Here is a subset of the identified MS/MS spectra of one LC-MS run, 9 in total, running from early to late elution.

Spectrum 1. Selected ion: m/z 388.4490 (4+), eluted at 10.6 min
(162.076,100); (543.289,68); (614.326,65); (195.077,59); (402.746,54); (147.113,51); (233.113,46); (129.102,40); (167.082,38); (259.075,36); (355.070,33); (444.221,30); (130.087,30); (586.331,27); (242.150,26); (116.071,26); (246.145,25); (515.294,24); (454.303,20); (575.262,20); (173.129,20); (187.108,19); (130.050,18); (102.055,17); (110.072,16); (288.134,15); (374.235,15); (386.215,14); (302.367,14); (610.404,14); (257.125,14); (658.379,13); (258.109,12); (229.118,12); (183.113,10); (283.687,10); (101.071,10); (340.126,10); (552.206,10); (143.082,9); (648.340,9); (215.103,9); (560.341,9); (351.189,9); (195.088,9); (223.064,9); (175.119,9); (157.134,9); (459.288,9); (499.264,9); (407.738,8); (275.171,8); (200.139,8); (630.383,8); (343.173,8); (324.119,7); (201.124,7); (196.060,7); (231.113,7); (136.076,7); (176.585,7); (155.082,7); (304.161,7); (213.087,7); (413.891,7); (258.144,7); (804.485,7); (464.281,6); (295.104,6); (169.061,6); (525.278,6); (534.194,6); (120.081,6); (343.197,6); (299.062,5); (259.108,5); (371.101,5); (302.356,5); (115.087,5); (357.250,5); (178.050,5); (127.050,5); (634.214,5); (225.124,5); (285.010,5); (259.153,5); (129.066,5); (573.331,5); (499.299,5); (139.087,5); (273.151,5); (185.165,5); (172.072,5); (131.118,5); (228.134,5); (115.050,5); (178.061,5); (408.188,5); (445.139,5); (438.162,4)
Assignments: 147.113 [y(1) +K], 357.250 [y(3) +PL], 454.303 [y(4) +P], 610.404 [y(5) +R], 374.235 [y(6)(2+) +H], 804.485 [y(7) +G], 402.746 [y(7)(2+)], 459.288 [y(8)(2+) +I], 573.331 [y(11)(2+) +GGN], 634.214 [b(6)], 129.102 [y(1)-18], 130.087 [y(1)-17], 213.087 [b(2)-64], 259.075 [b(2)-18], 445.139 [b(4)-18], 102.055 [a(1)], 110.072 [imm H]
Likeliest peptide: EM(ox)EGGNIGHRPPLK, probability 99%
Elemental formula: C65H107N21O21S

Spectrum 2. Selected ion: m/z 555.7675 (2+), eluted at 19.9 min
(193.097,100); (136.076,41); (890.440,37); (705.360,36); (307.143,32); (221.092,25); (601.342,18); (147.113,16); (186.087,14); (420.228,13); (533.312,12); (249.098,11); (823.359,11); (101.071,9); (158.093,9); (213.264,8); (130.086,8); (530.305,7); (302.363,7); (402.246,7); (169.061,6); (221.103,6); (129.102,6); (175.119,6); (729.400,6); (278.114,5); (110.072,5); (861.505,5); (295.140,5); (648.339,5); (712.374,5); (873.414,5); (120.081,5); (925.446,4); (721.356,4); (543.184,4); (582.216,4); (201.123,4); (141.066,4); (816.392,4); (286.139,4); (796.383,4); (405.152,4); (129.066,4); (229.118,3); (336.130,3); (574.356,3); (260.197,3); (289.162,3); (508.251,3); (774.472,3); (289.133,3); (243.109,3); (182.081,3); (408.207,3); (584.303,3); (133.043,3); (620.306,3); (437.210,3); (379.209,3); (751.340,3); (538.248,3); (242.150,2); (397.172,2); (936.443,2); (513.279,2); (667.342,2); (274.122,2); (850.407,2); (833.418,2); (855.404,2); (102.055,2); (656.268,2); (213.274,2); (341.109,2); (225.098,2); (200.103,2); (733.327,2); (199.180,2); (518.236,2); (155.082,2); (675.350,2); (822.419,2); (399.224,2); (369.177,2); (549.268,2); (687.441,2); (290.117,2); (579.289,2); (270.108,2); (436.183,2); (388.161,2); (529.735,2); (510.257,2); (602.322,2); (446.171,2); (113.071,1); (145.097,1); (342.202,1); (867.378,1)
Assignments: 147.113 [y(1) +K], 307.143 [y(2) +C(cam)], 420.228 [y(3) +L], 533.312 [y(4) +L], 648.339 [y(5) +D], 705.360 [y(6) +G], 833.418 [y(7) +Q], 890.440 [y(8) +G], 221.092 [b(2) +GY], 278.114 [b(3) +G], 129.102 [y(1)-18], 130.086 [y(1)-17], 289.133 [y(2)-18], 290.117 [y(2)-17], 816.392 [y(7)-17], 408.207 [y(7)-18(2+)], 873.414 [y(8)-17], 437.210 [y(8)-17(2+)], 388.161 [b(4)-18], 446.171 [b(5)-17], 193.097 [a(2)], 158.093 [internal GQ-28], 186.087 [internal GQ], 201.123 [internal DL-28], 229.118 [internal DL], 243.109 [internal GQG], 274.122 [internal LC(cam)], 286.139 [internal GDL], 342.202 [internal DLL], 399.224 [internal GDLL], 101.071 [imm Q], 133.043 [imm C(cam)], 136.076 [imm Y]
Likeliest peptide: GYGQGDLLC(cam)K, probability 99%
Elemental formula: C47H75N13O16S

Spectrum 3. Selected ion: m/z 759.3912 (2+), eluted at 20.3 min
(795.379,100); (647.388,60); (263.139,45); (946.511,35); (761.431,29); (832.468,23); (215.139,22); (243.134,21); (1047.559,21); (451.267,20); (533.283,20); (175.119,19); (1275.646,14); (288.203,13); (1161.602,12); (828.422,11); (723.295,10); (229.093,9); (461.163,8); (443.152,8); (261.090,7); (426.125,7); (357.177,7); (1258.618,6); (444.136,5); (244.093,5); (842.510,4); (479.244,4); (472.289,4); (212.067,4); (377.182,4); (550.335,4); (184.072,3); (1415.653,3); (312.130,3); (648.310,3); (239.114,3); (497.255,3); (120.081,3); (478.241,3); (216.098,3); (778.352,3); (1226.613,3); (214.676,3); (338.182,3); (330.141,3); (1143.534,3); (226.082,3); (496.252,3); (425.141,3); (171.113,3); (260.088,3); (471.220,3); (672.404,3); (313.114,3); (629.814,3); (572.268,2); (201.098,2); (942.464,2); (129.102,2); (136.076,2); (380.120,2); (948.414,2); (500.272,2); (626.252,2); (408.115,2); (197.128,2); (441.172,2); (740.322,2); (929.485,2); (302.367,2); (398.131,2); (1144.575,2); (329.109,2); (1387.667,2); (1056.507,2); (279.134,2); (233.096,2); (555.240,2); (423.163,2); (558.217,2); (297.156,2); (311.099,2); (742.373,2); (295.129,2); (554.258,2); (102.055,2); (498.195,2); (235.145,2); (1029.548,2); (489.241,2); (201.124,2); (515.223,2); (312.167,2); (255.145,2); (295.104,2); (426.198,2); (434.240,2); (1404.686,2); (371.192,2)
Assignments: 175.119 [y(1) +R], 288.203 [y(2) +I], 451.267 [y(3) +Y], 550.335 [y(4) +V], 647.388 [y(5) +P], 761.431 [y(6) +N], 832.468 [y(7) +A], 946.511 [y(8) +N], 1047.559 [y(9) +T], 1161.602 [y(10) +N], 1275.646 [y(11) +N], 1404.686 [y(12) +E], 243.134 [b(2) +IE], 357.177 [b(3) +N], 471.220 [b(4) +N], 572.268 [b(5) +T], 434.240 [y(3)-17], 929.485 [y(8)-17], 1029.548 [y(9)-18], 1144.575 [y(10)-17], 1258.618 [y(11)-17], 629.814 [y(11)-17(2+)], 1387.667 [y(12)-17], 554.258 [b(5)-18], 555.240 [b(5)-17], 740.322 [b(7)-17], 215.139 [a(2)], 197.128 [internal PV], 201.098 [internal NN-28], 216.098 [internal NT], 226.082 [internal EN-18], 229.093 [internal NN], 235.145 [internal VY-28], 244.093 [internal EN], 263.139 [internal VY], 312.130 [internal NNT-18], 330.141 [internal NNT], 102.055 [imm E], 136.076 [imm Y]
Likeliest peptide: IENNTNANPVYIR, probability 99%
Elemental formula: C65H104N20O22

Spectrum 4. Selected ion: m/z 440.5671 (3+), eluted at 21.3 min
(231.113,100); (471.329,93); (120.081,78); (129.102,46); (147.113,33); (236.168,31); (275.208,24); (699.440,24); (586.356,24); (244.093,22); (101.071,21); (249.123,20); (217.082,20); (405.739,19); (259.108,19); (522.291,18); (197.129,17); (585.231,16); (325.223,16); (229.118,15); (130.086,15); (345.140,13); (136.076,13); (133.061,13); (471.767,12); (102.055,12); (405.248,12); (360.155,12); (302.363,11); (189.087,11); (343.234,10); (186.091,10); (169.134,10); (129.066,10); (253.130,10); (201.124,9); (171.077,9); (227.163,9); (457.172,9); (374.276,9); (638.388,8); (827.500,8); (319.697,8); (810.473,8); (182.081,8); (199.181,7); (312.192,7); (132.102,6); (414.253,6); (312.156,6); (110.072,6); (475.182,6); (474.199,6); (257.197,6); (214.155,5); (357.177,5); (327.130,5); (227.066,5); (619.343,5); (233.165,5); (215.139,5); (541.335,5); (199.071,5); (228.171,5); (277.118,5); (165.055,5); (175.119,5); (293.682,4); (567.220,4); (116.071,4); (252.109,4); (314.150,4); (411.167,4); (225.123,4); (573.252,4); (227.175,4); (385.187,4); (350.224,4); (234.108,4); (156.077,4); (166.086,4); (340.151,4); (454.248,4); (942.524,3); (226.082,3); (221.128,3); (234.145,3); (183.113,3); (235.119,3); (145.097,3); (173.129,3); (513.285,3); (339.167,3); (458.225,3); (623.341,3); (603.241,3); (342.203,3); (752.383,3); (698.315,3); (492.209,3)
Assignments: 147.113 [y(1) +K], 275.208 [y(2) +K], 374.276 [y(3) +V], 471.329 [y(4) +P], 236.168 [y(4)(2+)], 586.356 [y(5) +D], 293.682 [y(5)(2+)], 699.440 [y(6) +L], 350.224 [y(6)(2+)], 827.500 [y(7) +Q], 414.253 [y(7)(2+)], 942.524 [y(8) +D], 471.767 [y(8)(2+)], 522.291 [y(9)(2+) +T], 277.118 [b(2) +EF], 129.102 [y(1)-18], 130.086 [y(1)-17], 257.197 [y(2)-18], 810.473 [y(7)-17], 405.248 [y(7)-18(2+)], 405.739 [y(7)-17(2+)], 513.285 [y(9)-18(2+)], 259.108 [b(2)-18], 360.155 [b(3)-18], 475.182 [b(4)-18], 603.241 [b(5)-18], 102.055 [a(1)], 249.123 [a(2)], 169.134 [internal PV-28], 189.087 [internal TD-28], 197.129 [internal PV], 199.071 [internal TD-18], 201.124 [internal LD-28], 217.082 [internal TD], 228.171 [internal VK], 229.118 [internal LD], 244.093 [internal DQ], 312.156 [internal DPV], 325.223 [internal PVK], 327.130 [internal TDQ-18], 345.140 [internal TDQ], 357.177 [internal DQL], 458.225 [internal TDQL], 492.209 [internal FTDQ], 101.071 [imm Q], 120.081 [imm F]
Likeliest peptide: EFTDQLDPVKK, probability 99%
Elemental formula: C59H94N14O20

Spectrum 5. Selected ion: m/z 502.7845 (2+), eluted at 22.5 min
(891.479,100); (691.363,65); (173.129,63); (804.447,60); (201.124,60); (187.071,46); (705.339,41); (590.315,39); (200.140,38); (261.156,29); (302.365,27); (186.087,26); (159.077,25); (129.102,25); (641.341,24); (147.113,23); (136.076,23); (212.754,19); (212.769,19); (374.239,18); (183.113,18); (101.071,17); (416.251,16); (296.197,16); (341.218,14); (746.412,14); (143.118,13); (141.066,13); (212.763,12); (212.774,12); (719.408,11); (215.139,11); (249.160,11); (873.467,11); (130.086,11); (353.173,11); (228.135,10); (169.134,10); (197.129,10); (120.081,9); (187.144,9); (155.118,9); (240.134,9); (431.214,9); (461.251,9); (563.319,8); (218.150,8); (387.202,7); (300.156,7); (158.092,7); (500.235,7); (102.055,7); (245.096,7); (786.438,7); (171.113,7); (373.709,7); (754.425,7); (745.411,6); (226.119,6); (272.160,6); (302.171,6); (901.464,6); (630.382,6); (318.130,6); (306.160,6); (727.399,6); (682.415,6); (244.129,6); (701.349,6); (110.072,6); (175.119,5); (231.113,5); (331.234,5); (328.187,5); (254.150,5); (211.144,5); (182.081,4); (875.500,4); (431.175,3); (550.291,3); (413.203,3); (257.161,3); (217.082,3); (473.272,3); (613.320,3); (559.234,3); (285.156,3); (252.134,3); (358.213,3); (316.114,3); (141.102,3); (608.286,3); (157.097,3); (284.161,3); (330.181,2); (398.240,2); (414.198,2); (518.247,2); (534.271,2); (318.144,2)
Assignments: 147.113 [y(1) +K], 261.156 [y(2) +N], 374.239 [y(3) +I], 590.315 [y(5) +SE], 691.363 [y(6) +T], 804.447 [y(7) +L], 891.479 [y(8) +S], 201.124 [b(2) +IS], 129.102 [y(1)-18], 130.086 [y(1)-17], 244.129 [y(2)-17], 786.438 [y(7)-18], 873.467 [y(8)-18], 183.113 [b(2)-18], 296.197 [b(3)-18], 613.320 [b(6)-18], 173.129 [a(2)], 284.161 [internal SLT-18], 302.171 [internal SLT], 318.130 [internal TSE], 431.214 [internal LTSE], 102.055 [imm E]
Likeliest peptide: ISLTSEINK, probability 99%
Elemental formula: C43H77N11O16

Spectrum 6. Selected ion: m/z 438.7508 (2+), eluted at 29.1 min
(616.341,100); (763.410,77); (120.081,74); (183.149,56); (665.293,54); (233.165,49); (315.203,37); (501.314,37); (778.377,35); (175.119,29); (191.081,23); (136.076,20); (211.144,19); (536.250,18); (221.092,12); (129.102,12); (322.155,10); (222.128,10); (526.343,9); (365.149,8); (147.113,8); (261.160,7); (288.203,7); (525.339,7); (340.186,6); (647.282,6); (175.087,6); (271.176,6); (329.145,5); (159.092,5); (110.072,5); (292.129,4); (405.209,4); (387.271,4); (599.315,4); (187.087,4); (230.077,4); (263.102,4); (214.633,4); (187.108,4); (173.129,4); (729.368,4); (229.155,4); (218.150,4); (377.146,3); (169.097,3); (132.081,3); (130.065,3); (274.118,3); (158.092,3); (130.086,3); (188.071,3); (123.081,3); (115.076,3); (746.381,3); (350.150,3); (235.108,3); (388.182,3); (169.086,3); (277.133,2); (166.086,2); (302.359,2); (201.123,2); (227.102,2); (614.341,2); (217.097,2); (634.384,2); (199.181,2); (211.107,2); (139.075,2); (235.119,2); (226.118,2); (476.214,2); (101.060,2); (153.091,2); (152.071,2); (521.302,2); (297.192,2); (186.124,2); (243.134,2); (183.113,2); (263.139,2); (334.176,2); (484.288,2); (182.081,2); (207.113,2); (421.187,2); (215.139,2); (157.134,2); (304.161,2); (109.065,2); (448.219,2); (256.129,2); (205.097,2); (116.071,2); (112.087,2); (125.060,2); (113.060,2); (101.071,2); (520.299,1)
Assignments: 175.119 [y(1) +R], 288.203 [y(2) +L], 387.271 [y(3) +V], 501.314 [y(4) +N], 616.341 [y(5) +D], 763.410 [y(6) +F], 261.160 [b(2) +IF], 158.092 [y(1)-17], 271.176 [y(2)-17], 484.288 [y(4)-17], 599.315 [y(5)-17], 746.381 [y(6)-17], 233.165 [a(2)], 230.077 [internal DN], 235.108 [internal FD-28], 263.102 [internal FD], 329.145 [internal DNV], 377.146 [internal FDN], 476.214 [internal FDNV], 112.087 [imm R-17], 120.081 [imm F]
Likeliest peptide: IFDNVLR, probability 99%
Elemental formula: C40H65N11O11

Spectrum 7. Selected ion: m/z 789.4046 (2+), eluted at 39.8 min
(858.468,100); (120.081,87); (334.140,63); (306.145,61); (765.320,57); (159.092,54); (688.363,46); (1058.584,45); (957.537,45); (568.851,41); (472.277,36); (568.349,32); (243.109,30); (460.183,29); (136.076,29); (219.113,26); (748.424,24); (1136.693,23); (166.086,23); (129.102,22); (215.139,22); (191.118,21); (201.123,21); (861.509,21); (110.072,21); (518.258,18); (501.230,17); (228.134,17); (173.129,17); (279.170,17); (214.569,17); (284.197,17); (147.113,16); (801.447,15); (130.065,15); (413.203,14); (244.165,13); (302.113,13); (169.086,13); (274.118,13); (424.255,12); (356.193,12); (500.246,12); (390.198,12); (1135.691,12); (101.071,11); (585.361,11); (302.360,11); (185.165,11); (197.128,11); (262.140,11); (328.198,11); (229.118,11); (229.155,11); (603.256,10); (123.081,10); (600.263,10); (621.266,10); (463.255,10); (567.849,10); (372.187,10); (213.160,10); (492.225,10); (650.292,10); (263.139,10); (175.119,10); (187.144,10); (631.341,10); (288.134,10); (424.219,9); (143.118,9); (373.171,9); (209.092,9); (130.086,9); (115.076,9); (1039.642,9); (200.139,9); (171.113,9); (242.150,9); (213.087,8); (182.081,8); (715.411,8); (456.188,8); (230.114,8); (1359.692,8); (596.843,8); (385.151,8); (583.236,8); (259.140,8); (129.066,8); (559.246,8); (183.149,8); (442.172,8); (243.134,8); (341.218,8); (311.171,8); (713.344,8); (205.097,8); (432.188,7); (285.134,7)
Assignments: 147.113 [y(1) +K], 262.140 [y(2) +D], 390.198 [y(3) +Q], 518.258 [y(4) +Q], 631.341 [y(5) +I], 688.363 [y(6) +G], 801.447 [y(7) +L], 858.468 [y(8) +G], 957.537 [y(9) +V], 1058.584 [y(10) +T], 1359.692 [y(12) +DW], 219.113 [b(2) +FA], 334.140 [b(3) +D], 621.266 [b(5) +WT], 129.102 [y(1)-18], 130.086 [y(1)-17], 372.187 [y(3)-18], 373.171 [y(3)-17], 500.246 [y(4)-18], 501.230 [y(4)-17], 603.256 [b(5)-18], 191.118 [a(2)], 306.145 [a(3)], 143.118 [internal GL-28], 171.113 [internal GL], 173.129 [internal TV-28], 201.123 [internal TV], 228.134 [internal GLG], 242.150 [internal IQ], 274.118 [internal DW-28], 284.197 [internal LGI], 288.134 [internal WT], 302.113 [internal DW], 341.218 [internal GLGI], 101.071 [imm Q], 120.081 [imm F], 159.092 [imm W]
Likeliest peptide: FADWTVGLGIQQDK, probability 99%
Elemental formula: C72H108N18O22

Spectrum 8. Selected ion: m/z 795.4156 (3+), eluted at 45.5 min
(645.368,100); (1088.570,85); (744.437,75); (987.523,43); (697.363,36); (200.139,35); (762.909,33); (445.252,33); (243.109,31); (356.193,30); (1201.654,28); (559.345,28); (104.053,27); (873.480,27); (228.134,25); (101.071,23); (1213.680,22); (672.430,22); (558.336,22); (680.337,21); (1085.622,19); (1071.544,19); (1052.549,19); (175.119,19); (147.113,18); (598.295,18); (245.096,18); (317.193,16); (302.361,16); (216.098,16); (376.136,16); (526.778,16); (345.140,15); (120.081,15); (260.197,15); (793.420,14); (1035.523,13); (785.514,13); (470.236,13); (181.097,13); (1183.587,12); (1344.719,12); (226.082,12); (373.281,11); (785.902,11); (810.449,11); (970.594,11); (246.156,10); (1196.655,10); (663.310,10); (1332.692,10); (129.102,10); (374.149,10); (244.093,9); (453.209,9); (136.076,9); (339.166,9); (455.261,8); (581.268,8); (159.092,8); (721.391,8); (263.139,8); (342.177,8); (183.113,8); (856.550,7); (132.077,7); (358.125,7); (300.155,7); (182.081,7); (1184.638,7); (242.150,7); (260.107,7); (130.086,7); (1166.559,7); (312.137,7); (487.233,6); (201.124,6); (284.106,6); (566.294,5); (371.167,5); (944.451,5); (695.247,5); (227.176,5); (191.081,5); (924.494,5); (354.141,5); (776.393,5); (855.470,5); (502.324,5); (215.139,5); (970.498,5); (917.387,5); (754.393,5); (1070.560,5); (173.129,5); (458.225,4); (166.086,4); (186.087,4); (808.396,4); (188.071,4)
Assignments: 175.119 [y(1) +R], 246.156 [y(2) +A], 317.193 [y(3) +A], 445.252 [y(4) +Q], 558.336 [y(5) +I], 645.368 [y(6) +S], 744.437 [y(7) +V], 873.480 [y(8) +E], 987.523 [y(9) +N], 1088.570 [y(10) +T], 1201.654 [y(11) +I], 1332.692 [y(12) +M], 228.134 [b(2) +NL], 356.193 [b(3) +Q], 470.236 [b(4) +N], 598.295 [b(5) +Q], 697.363 [b(6) +V], 810.449 [b(7) +L], 924.494 [b(8) +N], 1052.549 [b(9) +Q], 1183.587 [b(10) +M], 855.470 [y(8)-18], 970.498 [y(9)-17], 1070.560 [y(10)-18], 1071.544 [y(10)-17], 1184.638 [y(11)-17], 339.166 [b(3)-17], 453.209 [b(4)-17], 581.268 [b(5)-17], 680.337 [b(6)-17], 793.420 [b(7)-17], 1035.523 [b(9)-17], 1166.559 [b(10)-17], 200.139 [a(2)], 173.129 [internal SI-28], 183.113 [internal SI-18], 201.124 [internal SI], 215.139 [internal IT], 216.098 [internal TN], 226.082 [internal NE-18], 242.150 [internal LQ], 243.109 [internal QN], 244.093 [internal NE], 260.107 [internal QM], 342.177 [internal NQV], 345.140 [internal TNE], 371.167 [internal QNQ], 374.149 [internal NQM], 455.261 [internal NQVL], 458.225 [internal ITNE], 487.233 [internal LNQM], 101.071 [imm Q], 104.053 [imm M]
Likeliest peptide: NLQNQVLNQMITNEVSIQAAR, probability 99%
Elemental formula: C99H170N32O34S

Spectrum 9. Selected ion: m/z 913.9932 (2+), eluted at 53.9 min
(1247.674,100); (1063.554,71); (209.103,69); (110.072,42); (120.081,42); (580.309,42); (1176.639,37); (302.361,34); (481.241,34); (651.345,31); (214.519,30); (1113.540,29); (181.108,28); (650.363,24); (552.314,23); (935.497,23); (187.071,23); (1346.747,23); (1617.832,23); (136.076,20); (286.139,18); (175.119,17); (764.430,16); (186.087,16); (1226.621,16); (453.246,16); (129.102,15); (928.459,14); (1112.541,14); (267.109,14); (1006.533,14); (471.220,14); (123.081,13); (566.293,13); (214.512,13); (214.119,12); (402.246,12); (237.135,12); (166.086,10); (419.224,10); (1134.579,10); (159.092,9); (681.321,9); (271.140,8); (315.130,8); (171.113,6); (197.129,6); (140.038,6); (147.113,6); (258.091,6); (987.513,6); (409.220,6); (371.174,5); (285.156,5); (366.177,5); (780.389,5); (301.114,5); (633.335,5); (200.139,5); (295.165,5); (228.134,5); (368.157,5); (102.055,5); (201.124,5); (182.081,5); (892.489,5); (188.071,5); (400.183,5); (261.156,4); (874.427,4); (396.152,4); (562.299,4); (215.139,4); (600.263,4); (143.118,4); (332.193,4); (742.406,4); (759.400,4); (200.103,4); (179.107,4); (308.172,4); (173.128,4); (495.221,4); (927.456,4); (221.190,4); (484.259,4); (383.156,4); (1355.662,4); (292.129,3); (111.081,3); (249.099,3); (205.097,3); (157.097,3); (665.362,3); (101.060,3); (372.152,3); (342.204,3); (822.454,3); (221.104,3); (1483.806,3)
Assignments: 175.119 [y(1) +R], 409.220 [y(3) +YA], 650.363 [y(5) +LQ], 935.497 [y(8) +GLD], 1006.533 [y(9) +A], 1063.554 [y(10) +G], 1176.639 [y(11) +L], 1247.674 [y(12) +A], 1346.747 [y(13) +V], 1483.806 [y(14) +H], 742.406 [y(14)(2+)], 215.139 [b(2) +LT], 481.241 [b(4) +EH], 580.309 [b(5) +V], 651.345 [b(6) +A], 764.430 [b(7) +L], 892.489 [b(9) +GA], 665.362 [y(13)-17(2+)], 197.129 [b(2)-18], 562.299 [b(5)-18], 633.335 [b(6)-18], 453.246 [a(4)], 552.314 [a(5)], 143.118 [internal VA-28], 171.113 [internal VA], 186.087 [internal GAG], 237.135 [internal HV], 249.099 [internal EH-18], 267.109 [internal EH], 286.139 [internal GLD], 292.129 [internal QY], 308.172 [internal HVA], 342.204 [internal LDL], 366.177 [internal EHV], 368.157 [internal TEH], 102.055 [imm E], 110.072 [imm H], 136.076 [imm Y]
Likeliest peptide: LTEHVALGAGLDLQYAR, probability 99%
Elemental formula: C81H131N23O25

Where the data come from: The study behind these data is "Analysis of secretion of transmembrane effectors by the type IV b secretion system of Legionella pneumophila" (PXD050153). The sample was taken from Legionella pneumophila. Cleaved with trypsin. Acquisition: HCD on Q Exactive.